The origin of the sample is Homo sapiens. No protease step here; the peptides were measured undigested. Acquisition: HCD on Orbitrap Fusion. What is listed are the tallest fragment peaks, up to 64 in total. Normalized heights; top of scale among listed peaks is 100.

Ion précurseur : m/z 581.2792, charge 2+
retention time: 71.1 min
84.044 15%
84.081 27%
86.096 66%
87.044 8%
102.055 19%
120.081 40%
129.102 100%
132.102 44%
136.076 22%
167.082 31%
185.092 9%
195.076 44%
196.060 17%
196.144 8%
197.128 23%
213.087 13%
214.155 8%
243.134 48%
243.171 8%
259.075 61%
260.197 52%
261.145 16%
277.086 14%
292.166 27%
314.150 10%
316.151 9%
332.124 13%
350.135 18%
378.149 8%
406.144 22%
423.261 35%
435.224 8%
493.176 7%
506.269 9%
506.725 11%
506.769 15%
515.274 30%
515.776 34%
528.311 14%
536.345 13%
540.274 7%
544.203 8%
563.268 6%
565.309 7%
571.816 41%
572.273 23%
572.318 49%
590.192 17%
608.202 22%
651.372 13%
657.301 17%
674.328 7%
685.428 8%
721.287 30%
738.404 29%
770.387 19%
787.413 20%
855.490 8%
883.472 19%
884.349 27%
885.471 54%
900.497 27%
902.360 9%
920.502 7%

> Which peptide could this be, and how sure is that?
{"EM[+15.9949]FSDIYKI": "99%"}

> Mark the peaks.
immonium E-H2O: 84.044
immonium K-NH3: 84.081
immonium L/I: 86.096
a1: 102.055
immonium F: 120.081
y1: 132.102
immonium Y: 136.076
b2-CH4SO: 213.087
y2-NH3: 243.171
b2-H2O: 259.075
y2: 260.197
b2: 277.086
internal YK: 292.166
internal SDI: 316.151
internal FSD-H2O: 332.124
internal FSD: 350.135
b3-H2O: 406.144
y3: 423.261
b4-H2O: 493.176
b8-H2O²⁺: 506.725
y4: 536.345
p-H2O²⁺: 572.273
b5-H2O: 608.202
y5: 651.372
b6-H2O: 721.287
y6: 738.404
b7-H2O: 884.349
y7: 885.471
b7: 902.360

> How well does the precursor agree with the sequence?
The calculated m/z comes out at 581.2785, for an error of +1.3 ppm.

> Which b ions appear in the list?
b2 and b7.